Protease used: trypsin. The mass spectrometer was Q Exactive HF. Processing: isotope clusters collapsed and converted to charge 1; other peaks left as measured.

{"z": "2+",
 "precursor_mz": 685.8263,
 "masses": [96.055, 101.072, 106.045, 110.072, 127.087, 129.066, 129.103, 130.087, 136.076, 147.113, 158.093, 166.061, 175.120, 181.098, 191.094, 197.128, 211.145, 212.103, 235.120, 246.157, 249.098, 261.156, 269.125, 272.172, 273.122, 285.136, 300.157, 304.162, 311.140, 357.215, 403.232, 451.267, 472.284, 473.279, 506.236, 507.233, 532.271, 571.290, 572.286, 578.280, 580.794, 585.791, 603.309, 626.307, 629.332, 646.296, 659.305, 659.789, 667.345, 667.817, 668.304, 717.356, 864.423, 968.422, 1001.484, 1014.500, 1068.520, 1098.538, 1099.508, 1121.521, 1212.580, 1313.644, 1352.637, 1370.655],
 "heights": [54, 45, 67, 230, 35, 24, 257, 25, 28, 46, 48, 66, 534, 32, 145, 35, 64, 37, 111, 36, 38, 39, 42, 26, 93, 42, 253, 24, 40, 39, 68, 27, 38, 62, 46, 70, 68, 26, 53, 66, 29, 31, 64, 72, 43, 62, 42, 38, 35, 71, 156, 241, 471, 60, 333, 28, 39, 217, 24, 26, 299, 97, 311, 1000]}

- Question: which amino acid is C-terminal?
  It is arginine (R).

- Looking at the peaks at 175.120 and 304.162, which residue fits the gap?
  gap=129.042; residue=glutamate (E); residue mass=129.043

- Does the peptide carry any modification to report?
  No reportable modification.

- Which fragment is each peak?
  precursor (1370.66) | y1 (175.12) | y7 (864.42) | y8 (1001.48) | y11 (1212.58) | int(AEV) (300.16) | y6 (717.36) | imm H (110.07) | y9 (1098.54) | int(PH) (235.12) | b4 (273.12) | b6 (507.23) | y3 (403.23) | y4 (532.27) | y10++ (578.28) | y5 (603.31) | b10 (968.42) | y1-NH3 (158.09) | int(HF) (285.14) | int(GGP) (212.10) | y2 (304.16)

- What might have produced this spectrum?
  {"GTGGPHFNAEVER": 0.99}

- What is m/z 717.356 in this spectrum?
  That peak, m/z 717.356, is y6: the last 6 residues (NAEVER), charge 1+.

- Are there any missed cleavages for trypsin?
  No site was missed.

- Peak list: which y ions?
  y1, y2, y3, y4, y5, y6, y7, y8, y9, y10 and y11.

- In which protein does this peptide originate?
  Uncharacterized protein (SRIMR7_05050, A0ABY3YUM9), residues 103 to 115.